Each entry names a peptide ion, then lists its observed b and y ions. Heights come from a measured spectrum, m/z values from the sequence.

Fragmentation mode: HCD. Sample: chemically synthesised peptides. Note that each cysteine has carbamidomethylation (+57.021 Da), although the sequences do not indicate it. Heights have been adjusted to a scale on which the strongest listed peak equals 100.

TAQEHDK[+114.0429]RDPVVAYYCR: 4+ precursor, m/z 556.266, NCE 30
mass_to_charge=173.092 ab=18 label=b2
mass_to_charge=175.119 ab=7 label=y1
mass_to_charge=249.610 ab=5 label=y3 2+
mass_to_charge=301.151 ab=3 label=b3
mass_to_charge=331.142 ab=9 label=y4 2+
mass_to_charge=335.150 ab=20 label=y2
mass_to_charge=464.560 ab=7 label=b11 3+
mass_to_charge=497.583 ab=2 label=b12 3+
mass_to_charge=498.213 ab=73 label=y3
mass_to_charge=514.255 ab=6 label=y8 2+
mass_to_charge=521.262 ab=2 label=b13 3+
mass_to_charge=567.252 ab=2 label=b5
mass_to_charge=598.276 ab=19 label=b9 2+
mass_to_charge=641.304 ab=3 label=y14 3+
mass_to_charge=646.803 ab=11 label=b10 2+
mass_to_charge=661.276 ab=75 label=y4
mass_to_charge=683.990 ab=9 label=y15 3+
mass_to_charge=696.337 ab=100 label=b11 2+
mass_to_charge=707.669 ab=17 label=y16 3+
mass_to_charge=732.313 ab=86 label=y5
mass_to_charge=745.871 ab=44 label=b12 2+
mass_to_charge=770.888 ab=4 label=y11 2+
mass_to_charge=781.390 ab=36 label=b13 2+
mass_to_charge=831.382 ab=23 label=y6
mass_to_charge=862.921 ab=4 label=b14 2+
mass_to_charge=896.931 ab=2 label=y13 2+
mass_to_charge=961.452 ab=3 label=y14 2+
mass_to_charge=1027.503 ab=5 label=y8
mass_to_charge=1195.545 ab=2 label=b9

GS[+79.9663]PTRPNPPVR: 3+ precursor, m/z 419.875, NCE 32
mass_to_charge=175.119 ab=36 label=y1
mass_to_charge=225.027 ab=4 label=b2
mass_to_charge=234.650 ab=22 label=y4 2+
mass_to_charge=274.187 ab=3 label=y2
mass_to_charge=340.198 ab=5 label=y6 2+
mass_to_charge=371.240 ab=52 label=y3
mass_to_charge=418.248 ab=12 label=y7 2+
mass_to_charge=468.293 ab=55 label=y4
mass_to_charge=468.772 ab=100 label=y8 2+
mass_to_charge=517.299 ab=67 label=y9 2+
mass_to_charge=582.336 ab=10 label=y5
mass_to_charge=679.389 ab=20 label=y6

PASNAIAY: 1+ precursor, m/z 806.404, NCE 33
mass_to_charge=169.097 ab=15 label=b2
mass_to_charge=253.118 ab=3 label=y2
mass_to_charge=256.129 ab=22 label=b3
mass_to_charge=370.172 ab=24 label=b4
mass_to_charge=441.209 ab=100 label=b5
mass_to_charge=551.282 ab=2 label=y5
mass_to_charge=554.293 ab=21 label=b6
mass_to_charge=625.330 ab=8 label=b7

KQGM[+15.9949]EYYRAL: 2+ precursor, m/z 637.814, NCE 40
mass_to_charge=132.102 ab=14 label=y1
mass_to_charge=203.139 ab=10 label=y2
mass_to_charge=257.161 ab=34 label=b2
mass_to_charge=314.182 ab=7 label=b3
mass_to_charge=359.240 ab=31 label=y3
mass_to_charge=522.303 ab=65 label=y4
mass_to_charge=536.748 ab=3 label=b8 2+
mass_to_charge=590.260 ab=7 label=b5
mass_to_charge=685.367 ab=100 label=y5
mass_to_charge=753.324 ab=10 label=b6
mass_to_charge=814.409 ab=69 label=y6
mass_to_charge=1018.466 ab=48 label=y8
mass_to_charge=1146.525 ab=24 label=y9

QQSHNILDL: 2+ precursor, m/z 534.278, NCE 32
mass_to_charge=132.102 ab=57 label=y1
mass_to_charge=247.129 ab=100 label=y2
mass_to_charge=257.124 ab=9 label=b2
mass_to_charge=298.133 ab=60 label=b5 2+
mass_to_charge=354.675 ab=33 label=b6 2+
mass_to_charge=360.213 ab=7 label=y3
mass_to_charge=468.730 ab=9 label=b8 2+
mass_to_charge=481.215 ab=13 label=b4
mass_to_charge=595.258 ab=54 label=b5
mass_to_charge=708.342 ab=55 label=b6
mass_to_charge=811.431 ab=3 label=y7
mass_to_charge=821.426 ab=21 label=b7
mass_to_charge=936.453 ab=12 label=b8

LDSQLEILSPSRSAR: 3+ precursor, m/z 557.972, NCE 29
mass_to_charge=175.119 ab=3 label=y1
mass_to_charge=229.118 ab=21 label=b2
mass_to_charge=316.150 ab=3 label=b3
mass_to_charge=337.191 ab=2 label=y6 2+
mass_to_charge=380.707 ab=10 label=y7 2+
mass_to_charge=437.249 ab=14 label=y8 2+
mass_to_charge=444.209 ab=4 label=b4
mass_to_charge=493.791 ab=26 label=y9 2+
mass_to_charge=557.293 ab=2 label=b5
mass_to_charge=558.312 ab=65 label=y10 2+
mass_to_charge=614.854 ab=73 label=y11 2+
mass_to_charge=670.364 ab=8 label=b12 2+
mass_to_charge=678.883 ab=19 label=y12 2+
mass_to_charge=713.880 ab=6 label=b13 2+
mass_to_charge=722.399 ab=100 label=y13 2+
mass_to_charge=779.913 ab=69 label=y14 2+

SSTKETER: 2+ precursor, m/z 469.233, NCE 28
mass_to_charge=175.071 ab=20 label=b2
mass_to_charge=175.119 ab=24 label=y1
mass_to_charge=331.677 ab=30 label=y5 2+
mass_to_charge=382.201 ab=73 label=y6 2+
mass_to_charge=404.214 ab=2 label=b4
mass_to_charge=405.209 ab=34 label=y3
mass_to_charge=425.717 ab=46 label=y7 2+
mass_to_charge=533.257 ab=9 label=b5
mass_to_charge=534.252 ab=100 label=y4
mass_to_charge=662.347 ab=57 label=y5
mass_to_charge=763.394 ab=46 label=y6

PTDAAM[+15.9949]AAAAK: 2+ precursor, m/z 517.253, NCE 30
mass_to_charge=147.113 ab=16 label=y1
mass_to_charge=199.108 ab=61 label=b2
mass_to_charge=218.150 ab=16 label=y2
mass_to_charge=289.187 ab=12 label=y3
mass_to_charge=314.135 ab=38 label=b3
mass_to_charge=360.224 ab=9 label=y4
mass_to_charge=385.172 ab=21 label=b4
mass_to_charge=431.261 ab=11 label=y5
mass_to_charge=456.209 ab=11 label=b5
mass_to_charge=578.297 ab=14 label=y6
mass_to_charge=649.334 ab=35 label=y7
mass_to_charge=720.371 ab=38 label=y8
mass_to_charge=745.319 ab=7 label=b8
mass_to_charge=816.356 ab=12 label=b9
mass_to_charge=835.398 ab=100 label=y9
mass_to_charge=936.445 ab=97 label=y10

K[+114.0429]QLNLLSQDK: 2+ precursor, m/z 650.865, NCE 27
mass_to_charge=147.113 ab=9 label=y1
mass_to_charge=262.140 ab=16 label=y2
mass_to_charge=371.204 ab=28 label=b2
mass_to_charge=390.198 ab=11 label=y3
mass_to_charge=477.230 ab=53 label=y4
mass_to_charge=484.288 ab=26 label=b3
mass_to_charge=590.314 ab=30 label=y5
mass_to_charge=598.331 ab=7 label=b4
mass_to_charge=703.398 ab=19 label=y6
mass_to_charge=711.415 ab=15 label=b5
mass_to_charge=817.441 ab=44 label=y7
mass_to_charge=824.499 ab=26 label=b6
mass_to_charge=911.531 ab=7 label=b7
mass_to_charge=930.525 ab=100 label=y8
mass_to_charge=1039.589 ab=6 label=b8
mass_to_charge=1058.584 ab=21 label=y9
mass_to_charge=1154.616 ab=7 label=b9

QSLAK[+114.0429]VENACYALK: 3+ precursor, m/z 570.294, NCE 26
mass_to_charge=147.113 ab=29 label=y1
mass_to_charge=216.098 ab=14 label=b2
mass_to_charge=260.197 ab=15 label=y2
mass_to_charge=321.682 ab=3 label=b5 2+
mass_to_charge=327.668 ab=7 label=y5 2+
mass_to_charge=329.182 ab=6 label=b3
mass_to_charge=331.234 ab=18 label=y3
mass_to_charge=363.186 ab=9 label=y6 2+
mass_to_charge=371.216 ab=2 label=b6 2+
mass_to_charge=400.219 ab=9 label=b4
mass_to_charge=420.208 ab=9 label=y7 2+
mass_to_charge=435.738 ab=2 label=b7 2+
mass_to_charge=484.729 ab=7 label=y8 2+
mass_to_charge=494.297 ab=30 label=y4
mass_to_charge=528.278 ab=5 label=b9 2+
mass_to_charge=534.263 ab=9 label=y9 2+
mass_to_charge=608.293 ab=1 label=b10 2+
mass_to_charge=642.357 ab=5 label=b5
mass_to_charge=654.328 ab=68 label=y5
mass_to_charge=655.332 ab=61 label=y10 2+
mass_to_charge=690.851 ab=32 label=y11 2+
mass_to_charge=725.365 ab=63 label=y6
mass_to_charge=741.425 ab=4 label=b6
mass_to_charge=747.393 ab=24 label=y12 2+
mass_to_charge=790.909 ab=11 label=y13 2+
mass_to_charge=839.408 ab=100 label=y7
mass_to_charge=968.451 ab=55 label=y8
mass_to_charge=1067.519 ab=19 label=y9

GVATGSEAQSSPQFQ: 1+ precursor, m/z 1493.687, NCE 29
mass_to_charge=294.145 ab=10 label=y2
mass_to_charge=519.256 ab=100 label=y4
mass_to_charge=602.278 ab=11 label=b7
mass_to_charge=606.288 ab=25 label=y5
mass_to_charge=673.315 ab=16 label=b8
mass_to_charge=801.374 ab=24 label=b9
mass_to_charge=821.379 ab=16 label=y7
mass_to_charge=888.406 ab=19 label=b10
mass_to_charge=892.416 ab=15 label=y8
mass_to_charge=975.438 ab=29 label=b11
mass_to_charge=1165.512 ab=4 label=y11
mass_to_charge=1200.549 ab=5 label=b13
mass_to_charge=1337.597 ab=7 label=y13
mass_to_charge=1347.618 ab=10 label=b14